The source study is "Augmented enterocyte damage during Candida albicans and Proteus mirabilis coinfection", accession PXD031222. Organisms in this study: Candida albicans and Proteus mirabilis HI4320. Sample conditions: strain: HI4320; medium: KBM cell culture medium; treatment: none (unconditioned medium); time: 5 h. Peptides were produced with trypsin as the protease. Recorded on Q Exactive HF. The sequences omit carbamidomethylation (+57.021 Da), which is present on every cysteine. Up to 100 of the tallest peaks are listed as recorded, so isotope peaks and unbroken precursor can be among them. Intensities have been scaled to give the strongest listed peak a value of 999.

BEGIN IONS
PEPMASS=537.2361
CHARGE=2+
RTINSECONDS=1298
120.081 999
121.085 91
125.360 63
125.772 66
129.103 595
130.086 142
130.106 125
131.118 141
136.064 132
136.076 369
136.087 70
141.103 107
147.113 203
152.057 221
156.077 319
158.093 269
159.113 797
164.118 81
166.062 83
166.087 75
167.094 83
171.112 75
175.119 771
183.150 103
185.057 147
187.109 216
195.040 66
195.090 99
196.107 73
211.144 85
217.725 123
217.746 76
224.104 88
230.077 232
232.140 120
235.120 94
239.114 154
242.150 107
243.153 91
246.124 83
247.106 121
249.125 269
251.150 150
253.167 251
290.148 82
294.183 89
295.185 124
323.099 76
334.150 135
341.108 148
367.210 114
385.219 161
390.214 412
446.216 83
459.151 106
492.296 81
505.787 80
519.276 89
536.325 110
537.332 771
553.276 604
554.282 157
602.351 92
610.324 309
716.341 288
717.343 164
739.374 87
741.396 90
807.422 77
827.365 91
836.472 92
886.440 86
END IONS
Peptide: DNQYYGTGR
How sure: almost certain
PTMs: none
Calculated monoisotopic mass: 1072.4574 Da
Precursor error: +0.2 ppm
Matched intensity: 27%
Cleavages seen: 6 of 8
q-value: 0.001
Protein: Small ribosomal subunit protein uS9 (rpsI, B4EXM0)
Taxon: Proteus mirabilis
Observed mass: 1072.458 Da
Specificity: one end was not made by the enzyme
Residues whose order the peaks leave open: D1-N2, G6-T7
What each peak is: Imm-Y = 136.076 | y1-17 = 158.093 | y1 = 175.119 | b2 = 230.077 | y2 = 232.140 | b3-17 = 341.108 | y4 = 390.214 | y5 = 553.276 | y5+i = 554.282 | y6 = 716.341 | y6+i = 717.343 | y7-17 = 827.365